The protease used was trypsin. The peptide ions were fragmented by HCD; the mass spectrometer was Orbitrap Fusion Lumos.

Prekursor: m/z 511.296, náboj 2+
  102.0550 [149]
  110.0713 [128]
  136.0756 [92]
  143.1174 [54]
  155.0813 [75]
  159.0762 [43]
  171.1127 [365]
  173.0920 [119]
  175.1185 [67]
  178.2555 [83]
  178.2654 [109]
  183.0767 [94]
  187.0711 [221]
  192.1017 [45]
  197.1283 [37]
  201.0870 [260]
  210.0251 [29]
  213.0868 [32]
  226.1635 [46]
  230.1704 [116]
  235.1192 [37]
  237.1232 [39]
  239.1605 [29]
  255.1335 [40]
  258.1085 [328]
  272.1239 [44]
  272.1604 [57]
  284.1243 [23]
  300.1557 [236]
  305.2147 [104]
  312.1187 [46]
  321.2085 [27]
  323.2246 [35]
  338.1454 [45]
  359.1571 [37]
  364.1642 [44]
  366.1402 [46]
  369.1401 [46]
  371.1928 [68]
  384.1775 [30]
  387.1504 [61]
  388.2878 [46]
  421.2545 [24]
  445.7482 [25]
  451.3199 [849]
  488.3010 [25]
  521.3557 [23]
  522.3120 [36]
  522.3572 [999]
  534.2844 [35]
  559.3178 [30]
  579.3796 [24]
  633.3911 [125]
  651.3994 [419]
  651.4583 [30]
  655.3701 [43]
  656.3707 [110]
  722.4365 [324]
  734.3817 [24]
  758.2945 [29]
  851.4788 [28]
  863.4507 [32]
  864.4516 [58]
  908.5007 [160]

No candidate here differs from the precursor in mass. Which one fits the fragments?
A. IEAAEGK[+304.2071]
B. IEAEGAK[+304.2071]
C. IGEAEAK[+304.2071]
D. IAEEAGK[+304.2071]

IGEAEAK[+304.2071], labeled C. Count the b and y ions that match: 2 for A, 4 for B, 9 for C and 3 for D.

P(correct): 0.99
Annotated peaks: 451.32 -> y1, 522.36 -> y2, 651.40 -> y3, 722.44 -> y4, 851.48 -> y5, 908.50 -> y6, 171.11 -> b2, 300.16 -> b3, 371.19 -> b4, 633.39 -> y3-18, 445.75 -> y6-18^2, 143.12 -> a2, 272.16 -> a3, 159.08 -> GE-28 internal, 173.09 -> EA-28 internal, 183.08 -> EA-18 internal, 187.07 -> GE internal, 201.09 -> EA internal, 258.11 -> GEA internal, 272.12 -> AEA internal, 387.15 -> GEAE internal, 102.06 -> imm. E, 305.21 -> tag ion